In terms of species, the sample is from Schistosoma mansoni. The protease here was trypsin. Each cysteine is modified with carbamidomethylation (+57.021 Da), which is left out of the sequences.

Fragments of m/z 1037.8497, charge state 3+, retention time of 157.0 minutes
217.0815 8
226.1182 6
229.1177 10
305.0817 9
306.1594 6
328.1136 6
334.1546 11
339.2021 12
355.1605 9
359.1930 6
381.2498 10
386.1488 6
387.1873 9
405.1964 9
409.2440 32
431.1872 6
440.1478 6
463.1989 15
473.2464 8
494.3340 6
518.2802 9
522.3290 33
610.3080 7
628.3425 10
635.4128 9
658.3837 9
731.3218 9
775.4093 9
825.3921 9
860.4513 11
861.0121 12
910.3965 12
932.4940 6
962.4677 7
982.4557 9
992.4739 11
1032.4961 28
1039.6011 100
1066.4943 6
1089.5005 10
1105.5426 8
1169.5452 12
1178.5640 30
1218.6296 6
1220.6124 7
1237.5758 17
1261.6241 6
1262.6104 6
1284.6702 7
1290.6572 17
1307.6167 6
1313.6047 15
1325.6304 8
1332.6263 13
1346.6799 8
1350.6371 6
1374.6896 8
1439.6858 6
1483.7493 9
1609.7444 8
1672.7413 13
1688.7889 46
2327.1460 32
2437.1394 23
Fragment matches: y20 (2327.1460) | y8 (992.4739) | y12 (1483.7493) | y9 (1105.5426) | y24-H2O²⁺ (1374.6896) | b2 (217.0815) | y11 (1346.6799) | y16-NH3²⁺ (962.4677) | y22²⁺ (1284.6702) | y25-NH3²⁺ (1439.6858) | y10 (1218.6296) | y7-H2O²⁺ (431.1872) | b3-H2O (328.1136)
Sequence: DTETPIQPTSTTQDIHQLLLCSEEQVK (90%)
Modifications: only the fixed ones
Formula: C131H215N35O50S
Monoisotopic mass: 3110.5078 Da
Source protein: LLGL domain-containing protein (A0A5K4FD99)
Species: Schistosoma mansoni
Precursor neutral mass: 3110.527 Da
Order taken from the database: D1-T2, E3-P5, I6-Q7, P8-I15, L20-K27